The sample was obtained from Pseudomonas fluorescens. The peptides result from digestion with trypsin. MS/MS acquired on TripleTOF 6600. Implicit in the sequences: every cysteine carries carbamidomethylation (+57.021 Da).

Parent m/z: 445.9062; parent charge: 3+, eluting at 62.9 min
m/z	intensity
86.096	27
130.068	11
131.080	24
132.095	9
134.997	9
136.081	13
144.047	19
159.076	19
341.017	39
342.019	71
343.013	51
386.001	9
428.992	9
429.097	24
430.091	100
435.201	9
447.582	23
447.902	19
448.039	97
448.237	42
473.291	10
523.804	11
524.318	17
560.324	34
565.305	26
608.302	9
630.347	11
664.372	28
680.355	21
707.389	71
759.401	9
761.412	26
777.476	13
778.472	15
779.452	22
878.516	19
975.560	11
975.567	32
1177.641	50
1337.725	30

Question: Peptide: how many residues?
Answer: A total of 12 residues.

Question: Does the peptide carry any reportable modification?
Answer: No reportable modification.

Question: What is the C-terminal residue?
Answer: Lysine, symbol K.

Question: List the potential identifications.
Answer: SAMAPTLVFDRK
Probability correct: 0.99

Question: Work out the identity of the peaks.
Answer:
1177.641  y10
664.372  y5
86.096  L/I immonium
565.305  y4
131.080  a2
878.516  y7
159.076  b2
777.476  y6
975.560  y8
523.804  y9++

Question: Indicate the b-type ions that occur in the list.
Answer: b2.